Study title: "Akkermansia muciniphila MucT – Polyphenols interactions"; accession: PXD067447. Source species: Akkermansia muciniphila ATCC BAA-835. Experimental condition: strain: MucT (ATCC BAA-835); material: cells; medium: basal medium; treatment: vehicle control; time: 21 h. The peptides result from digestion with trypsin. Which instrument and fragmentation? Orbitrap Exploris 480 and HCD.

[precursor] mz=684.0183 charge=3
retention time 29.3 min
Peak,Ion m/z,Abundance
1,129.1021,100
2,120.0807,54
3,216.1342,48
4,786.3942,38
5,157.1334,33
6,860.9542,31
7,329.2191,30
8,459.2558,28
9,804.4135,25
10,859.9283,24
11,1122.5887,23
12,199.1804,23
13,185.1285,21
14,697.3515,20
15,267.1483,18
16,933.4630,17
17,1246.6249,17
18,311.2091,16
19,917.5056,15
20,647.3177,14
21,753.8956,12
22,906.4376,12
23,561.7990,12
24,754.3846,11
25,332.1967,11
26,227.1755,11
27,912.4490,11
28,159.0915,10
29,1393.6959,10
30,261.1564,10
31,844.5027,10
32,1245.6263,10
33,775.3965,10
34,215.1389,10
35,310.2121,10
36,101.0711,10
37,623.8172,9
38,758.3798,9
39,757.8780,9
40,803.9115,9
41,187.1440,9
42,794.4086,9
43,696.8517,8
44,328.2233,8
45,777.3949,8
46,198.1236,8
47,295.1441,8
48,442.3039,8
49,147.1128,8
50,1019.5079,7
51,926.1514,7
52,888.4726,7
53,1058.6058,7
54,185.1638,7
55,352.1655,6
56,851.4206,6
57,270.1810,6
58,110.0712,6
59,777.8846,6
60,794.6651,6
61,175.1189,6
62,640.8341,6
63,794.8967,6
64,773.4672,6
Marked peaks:
immonium Q	101.0711
immonium H	110.0712
immonium F	120.0807
y1-H2O	129.1021
y1	147.1128
a2	157.1334
b2	185.1285
b3	332.1967
int FFG	352.1655
y9 2+	561.7990
y11 2+	640.8341
y13 2+	757.8780
y13 2+ 13C	758.3798
y6	775.3965
y14-H2O 2+	777.3949
y14-NH3 2+	777.8846
y14 2+	786.3942
y15-NH3 2+	851.4206
y15 2+	859.9283
y7	912.4490
y16 2+	933.4630
y9	1122.5887
Putative peptide: AIFFGFSGTPIHEENQKK (99%)
Modifications: none
Mass error: +0.5 ppm
Intensity explained: 44%
Bond coverage: 9 of 17
Protein match: Type I restriction enzyme endonuclease subunit (Amuc_1913, B2UNL0)
Location: 428-445
Observed mass: 2049.033 Da
Order taken from the database: A1-I2, F6-S7, G8-T9, P10-I11, E13-K17